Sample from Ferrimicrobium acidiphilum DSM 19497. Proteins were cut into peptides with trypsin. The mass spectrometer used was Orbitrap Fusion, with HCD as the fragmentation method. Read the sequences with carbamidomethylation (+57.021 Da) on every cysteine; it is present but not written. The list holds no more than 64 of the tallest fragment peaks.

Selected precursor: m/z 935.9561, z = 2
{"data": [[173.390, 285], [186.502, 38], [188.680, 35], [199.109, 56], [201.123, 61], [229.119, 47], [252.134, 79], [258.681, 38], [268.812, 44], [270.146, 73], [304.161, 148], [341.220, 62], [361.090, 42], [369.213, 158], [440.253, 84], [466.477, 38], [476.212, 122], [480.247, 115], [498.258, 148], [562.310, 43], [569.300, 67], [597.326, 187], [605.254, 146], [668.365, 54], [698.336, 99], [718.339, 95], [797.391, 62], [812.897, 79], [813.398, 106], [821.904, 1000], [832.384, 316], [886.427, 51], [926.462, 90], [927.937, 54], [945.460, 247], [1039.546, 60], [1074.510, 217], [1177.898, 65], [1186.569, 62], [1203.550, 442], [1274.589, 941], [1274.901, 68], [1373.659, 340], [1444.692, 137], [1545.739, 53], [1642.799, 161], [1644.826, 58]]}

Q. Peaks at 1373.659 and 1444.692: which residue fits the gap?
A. Subtraction gives 71.033, which matches the residue mass of alanine (A) (71.037).

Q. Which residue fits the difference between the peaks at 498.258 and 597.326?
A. Difference 99.068, in line with valine (V) (residue mass 99.068).

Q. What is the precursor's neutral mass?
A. The calculation (m/z − 1.00728) × 2 returns 1869.898 Da.

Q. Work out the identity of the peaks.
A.
mz,ion
304.16,y(2) +Q(deam)R
476.21,y(4) +GD
605.25,y(5) +E
718.34,y(6) +I
832.38,y(7) +N
945.46,y(8) +I
1074.51,y(9) +E
1203.55,y(10) +E
1274.59,y(11) +A
1373.66,y(12) +V
1444.69,y(13) +A
1545.74,y(14) +T
1642.80,y(15) +P
821.90,y(15)^2
886.43,y(16)^2 +E
229.12,b(2) +VE
498.26,b(5) +PTA
597.33,b(6) +V
668.37,b(7) +A
926.46,b(9) +EE
1039.55,b(10) +I
812.90,y(15)-H2O^2
813.40,y(15)-NH3^2
480.25,b(5)-H2O
201.12,a(2)
199.11,PT internal
252.13,PTA-H2O internal
270.15,PTA internal
341.22,INI internal
369.21,PTAV internal
440.25,PTAVA internal

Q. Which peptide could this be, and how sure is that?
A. VEPTAVAEEINIEGDQ(deam)R
P(correct): 0.99
Other candidates: none in contention